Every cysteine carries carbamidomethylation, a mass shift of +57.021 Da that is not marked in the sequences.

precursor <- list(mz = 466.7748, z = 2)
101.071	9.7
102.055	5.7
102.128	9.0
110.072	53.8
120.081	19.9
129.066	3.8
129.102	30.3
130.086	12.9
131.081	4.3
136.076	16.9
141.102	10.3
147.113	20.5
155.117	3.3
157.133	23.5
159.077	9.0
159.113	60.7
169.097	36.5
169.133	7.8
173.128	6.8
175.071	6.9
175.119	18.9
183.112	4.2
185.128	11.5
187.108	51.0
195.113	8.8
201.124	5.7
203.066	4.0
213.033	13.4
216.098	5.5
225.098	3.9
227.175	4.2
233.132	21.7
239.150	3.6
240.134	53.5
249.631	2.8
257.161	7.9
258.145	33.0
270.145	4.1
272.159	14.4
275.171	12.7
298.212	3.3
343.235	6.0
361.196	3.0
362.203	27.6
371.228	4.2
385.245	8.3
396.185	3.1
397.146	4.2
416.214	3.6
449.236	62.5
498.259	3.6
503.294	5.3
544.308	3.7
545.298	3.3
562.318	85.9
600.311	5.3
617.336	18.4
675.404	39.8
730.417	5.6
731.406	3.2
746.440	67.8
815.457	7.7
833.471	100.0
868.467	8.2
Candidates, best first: {"VSAILSSQK": "99%"}
Formula: C40H73N11O14 | Theoretical neutral mass: 931.5338 Da | Mass error: +1.3 ppm | Share of listed intensity explained: 76% | Cleavages seen: 8 of 8 | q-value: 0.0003 | Protein: Large ribosomal subunit protein eL28 (rpl28, A0A286YBP4) | Residues: 128-136 | Organism: Danio rerio | Precursor neutral mass: 931.535 Da
Assignments: 147.113 = y1 | 275.171 = y2 | 362.203 = y3 | 449.236 = y4 | 562.318 = y5 | 675.404 = y6 | 746.440 = y7 | 833.471 = y8 | 187.108 = b2 | 258.145 = b3 | 371.228 = b4 | 129.102 = y1-H2O | 130.086 = y1-NH3 | 257.161 = y2-H2O | 544.308 = y5-H2O | 545.298 = y5-NH3 | 815.457 = y8-H2O | 169.097 = b2-H2O | 240.134 = b3-H2O | 159.113 = a2 | 343.235 = a4 | 131.081 = internal SA-CO | 157.133 = internal AI-CO | 159.077 = internal SA | 173.128 = internal LS-CO | 175.071 = internal SS | 183.112 = internal LS-H2O | 185.128 = internal AI | 201.124 = internal LS | 216.098 = internal SQ | 227.175 = internal IL | 272.159 = internal SAI | 298.212 = internal AIL | 385.245 = internal SAIL | 416.214 = internal LSSQ | 101.071 = imm Q

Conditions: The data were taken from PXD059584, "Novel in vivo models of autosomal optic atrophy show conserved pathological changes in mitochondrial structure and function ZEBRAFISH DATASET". The material is from Danio rerio. Peptides were generated by digestion with trypsin. Instrument | Q Exactive. Multiply charged fragments may be listed at their singly charged m/z, since the data were charge-deconvoluted.